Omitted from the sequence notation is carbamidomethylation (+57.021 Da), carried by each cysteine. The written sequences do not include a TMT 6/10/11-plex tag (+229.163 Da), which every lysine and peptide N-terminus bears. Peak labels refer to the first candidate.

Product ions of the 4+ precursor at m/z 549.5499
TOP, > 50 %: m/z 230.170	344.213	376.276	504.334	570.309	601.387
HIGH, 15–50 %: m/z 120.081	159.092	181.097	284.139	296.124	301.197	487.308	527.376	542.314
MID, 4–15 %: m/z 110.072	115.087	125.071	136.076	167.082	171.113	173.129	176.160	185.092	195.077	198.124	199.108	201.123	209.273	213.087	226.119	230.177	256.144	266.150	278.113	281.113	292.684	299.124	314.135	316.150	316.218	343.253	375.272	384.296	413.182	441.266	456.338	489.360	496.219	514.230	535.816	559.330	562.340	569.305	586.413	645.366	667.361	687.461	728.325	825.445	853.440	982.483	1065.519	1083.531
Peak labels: 376.276 = y1 +K, 504.334 = y2 +Q, 601.387 = y3 +P, 301.197 = y3^2, 344.213 = b1 +N, 441.266 = b2 +P, 570.309 = b3 +E, 667.361 = b4 +P, 853.440 = b5 +W, 982.483 = b6 +E, 1083.531 = b7 +T, 487.308 = y2-NH3, 292.684 = y3-NH3^2, 1065.519 = b7-H2O, 316.218 = a1, 542.314 = a3, 825.445 = a5, 171.113 = int PT-CO, 173.129 = int TV-CO, 181.097 = int PT-H2O, 185.092 = int DP-CO, 198.124 = int PQ-CO, 199.108 = int PT, 201.123 = int TV, 213.087 = int DP, 226.119 = int PQ, 256.144 = int PW-CO, 284.139 = int PW, 296.124 = int DPT-H2O, 314.135 = int DPT, 316.150 = int TVD, 413.182 = int EPW, 514.230 = int PWET, 728.325 = int PWETVD, 159.092 = W immonium, 230.170 = tag ion
Top hit: NPEPWETVDPTVPQK
P(correct): 99%
PTMs: only the fixed ones; Bond coverage: 10 of 14; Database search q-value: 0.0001; Protein match: Normal mucosa of esophagus-specific gene 1 protein (NMES1, Q9C002); Protein positions: 47-61; Organism: Homo sapiens; Precursor neutral mass: 2194.170 Da; Residues whose order the peaks leave open: V8-V12

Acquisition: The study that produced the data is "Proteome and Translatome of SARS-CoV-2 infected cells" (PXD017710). The sample was sourced from Homo sapiens. Proteins were cut into peptides with trypsin. The spectra come from Q Exactive HF, and fragmentation was by HCD.